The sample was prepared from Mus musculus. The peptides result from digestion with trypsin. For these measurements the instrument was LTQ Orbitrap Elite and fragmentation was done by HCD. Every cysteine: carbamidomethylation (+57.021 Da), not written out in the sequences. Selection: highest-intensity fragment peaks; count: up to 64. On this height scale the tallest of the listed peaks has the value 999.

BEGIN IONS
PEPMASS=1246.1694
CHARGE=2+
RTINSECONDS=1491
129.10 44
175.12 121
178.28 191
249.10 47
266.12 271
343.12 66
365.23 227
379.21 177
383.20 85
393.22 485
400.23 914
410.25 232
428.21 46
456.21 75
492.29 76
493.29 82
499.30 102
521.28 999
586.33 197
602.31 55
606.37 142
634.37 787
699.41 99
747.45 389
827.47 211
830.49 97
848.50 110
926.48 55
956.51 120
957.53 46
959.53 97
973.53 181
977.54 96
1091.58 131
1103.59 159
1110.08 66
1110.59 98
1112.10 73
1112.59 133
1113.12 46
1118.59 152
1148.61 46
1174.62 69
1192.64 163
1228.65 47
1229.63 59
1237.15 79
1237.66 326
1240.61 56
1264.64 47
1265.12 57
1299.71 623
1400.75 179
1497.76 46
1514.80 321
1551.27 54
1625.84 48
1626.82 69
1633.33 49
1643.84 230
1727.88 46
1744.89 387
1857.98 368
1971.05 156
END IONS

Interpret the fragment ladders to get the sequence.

Precursor neutral mass is 2490.324 Da (m/z 1246.1694, charge state 2+).

y ladder, starting at 19.018 for water plus a proton, read from the C-terminus:
y1 175.12: +156.10 = R
y3 400.23: +225.11 = possibly P + Q
y4 499.30: +99.07 = V
y5 586.33: +87.03 = S
y6 699.41: +113.08 = L/I
y7 827.47: +128.06 = Q
y8 956.51: +129.04 = E
y9 1103.59: +147.08 = F
y11 1299.71: +196.12 = possibly P + V
y12 1400.75: +101.04 = T
y13 1514.80: +114.05 = N
y14 1643.84: +129.04 = E
y15 1744.89: +101.05 = T
y16 1857.98: +113.09 = L/I
y17 1971.05: +113.07 = L/I
Difference between MH+ and the last y ion: 520.28 = residues not identified by this step

The b series goes from the N-terminus, and its starting value is a proton (1.007):
b? 393.22: +392.21 = residues not identified by this step
b? 521.28: +128.06 = Q
b? 634.37: +113.09 = L/I
b? 747.45: +113.08 = L/I
b? 848.50: +101.05 = T
b? 977.54: +129.04 = E
b? 1091.58: +114.04 = N
b? 1192.64: +101.06 = T

From these steps alone: [392.21 Da]QLLTENT[196.12 Da]FEQLSV[225.11 Da]R. L = Leu or Ile.

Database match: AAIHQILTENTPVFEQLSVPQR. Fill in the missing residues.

392.21 = AAIH (calculated 392.217)
196.12 = PV (calculated 196.121)
225.11 = PQ (calculated 225.111)
The whole peptide comes to 2490.323 Da, against 2490.324 measured.

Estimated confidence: very strong
Fragment assignments: 175.12 (y1); 266.12 (internal HQ); 365.23 (a4); 379.21 (internal IHQ); 383.20 (y3-NH3); 393.22 (b4); 400.23 (y3); 492.29 (internal IHQI); 493.29 (a5); 499.30 (y4); 521.28 (b5); 586.33 (y5); 606.37 (a6); 634.37 (b6); 699.41 (y6); 747.45 (b7); 827.47 (y7); 830.49 (b8-H2O); 848.50 (b8); 956.51 (y8); 959.53 (b9-H2O); 977.54 (b9); 1091.58 (b10); 1103.59 (y9); 1110.08 (y19-NH3++); 1110.59 (y19-NH3++ isotope); 1118.59 (y19++); 1174.62 (b11-H2O); 1192.64 (b11); 1237.66 (parent-NH3++); 1299.71 (y11); 1400.75 (y12); 1497.76 (y13-NH3); 1514.80 (y13); 1625.84 (y14-H2O); 1626.82 (y14-NH3); 1643.84 (y14); 1744.89 (y15); 1857.98 (y16); 1971.05 (y17)